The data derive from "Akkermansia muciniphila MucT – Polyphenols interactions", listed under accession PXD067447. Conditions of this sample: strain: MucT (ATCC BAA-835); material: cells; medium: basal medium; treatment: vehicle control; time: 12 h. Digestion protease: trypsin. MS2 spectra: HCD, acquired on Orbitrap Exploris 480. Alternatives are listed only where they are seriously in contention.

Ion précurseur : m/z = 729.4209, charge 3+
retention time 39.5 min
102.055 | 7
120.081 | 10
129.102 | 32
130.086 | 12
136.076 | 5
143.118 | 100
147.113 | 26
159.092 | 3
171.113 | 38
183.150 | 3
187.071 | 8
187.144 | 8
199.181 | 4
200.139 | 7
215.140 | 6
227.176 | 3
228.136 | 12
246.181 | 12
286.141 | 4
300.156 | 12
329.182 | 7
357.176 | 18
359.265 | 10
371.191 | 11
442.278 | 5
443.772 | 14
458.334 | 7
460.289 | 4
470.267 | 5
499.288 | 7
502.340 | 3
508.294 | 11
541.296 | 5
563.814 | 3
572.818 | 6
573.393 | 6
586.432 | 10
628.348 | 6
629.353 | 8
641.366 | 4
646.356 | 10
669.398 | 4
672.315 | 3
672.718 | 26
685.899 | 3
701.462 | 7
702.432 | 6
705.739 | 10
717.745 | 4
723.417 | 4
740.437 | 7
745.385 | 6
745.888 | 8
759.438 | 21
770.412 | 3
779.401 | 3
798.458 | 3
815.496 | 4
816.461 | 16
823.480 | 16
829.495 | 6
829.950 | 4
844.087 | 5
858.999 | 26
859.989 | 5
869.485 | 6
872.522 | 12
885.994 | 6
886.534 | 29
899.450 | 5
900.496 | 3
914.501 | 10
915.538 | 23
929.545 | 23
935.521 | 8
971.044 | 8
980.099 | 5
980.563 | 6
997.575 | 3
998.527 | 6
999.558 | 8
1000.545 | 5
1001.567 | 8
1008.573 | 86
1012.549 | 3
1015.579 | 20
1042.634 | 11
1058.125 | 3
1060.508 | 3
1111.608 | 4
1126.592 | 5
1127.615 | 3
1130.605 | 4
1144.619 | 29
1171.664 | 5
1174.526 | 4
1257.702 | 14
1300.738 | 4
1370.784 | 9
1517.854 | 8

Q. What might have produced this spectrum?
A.
1. AVGEIAKFLIEEGQDKVLVK - near certain, 99%

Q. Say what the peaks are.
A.
102.055 Imm-E
120.081 Imm-F
129.102 y(1)-18
130.086 y(1)-17
143.118 a(2)
147.113 y(1)
171.113 b(2)
187.071 internal GE
199.181 internal LI-28
200.139 a(3)
227.176 internal LI
228.136 b(3)
246.181 y(2)
286.141 internal VGE
300.156 internal GEI
329.182 a(4)
357.176 b(4)
359.265 y(3)
371.191 internal GEIA
443.772 y(8)^2+
458.334 y(4)
460.289 internal IAKF
470.267 b(5)
499.288 y(9)-18^2+
502.340 internal KFLI
508.294 y(9)^2+
541.296 b(6)
563.814 y(10)-18^2+
572.818 y(10)^2+
586.432 y(5)
629.353 y(11)^2+
669.398 b(7)
672.718 y(18)^3+
685.899 y(12)^2+
701.462 y(6)
705.739 y(19)^3+
723.417 p-18^3+
759.438 y(13)^2+
798.458 b(8)-18
816.461 b(8)
823.480 y(14)^2+
858.999 y(15)^2+
886.534 y(8)
914.501 b(17)^2+
915.538 y(16)^2+
929.545 b(9)
971.044 b(18)^2+
997.575 y(9)-18
999.558 y(18)-18^2+
1008.573 y(18)^2+
1015.579 y(9)
1042.634 b(10)
1058.125 y(19)^2+
1126.592 y(10)-18
1127.615 y(10)-17
1144.619 y(10)
1171.664 b(11)
1257.702 y(11)
1300.738 b(12)
1370.784 y(12)
1517.854 y(13)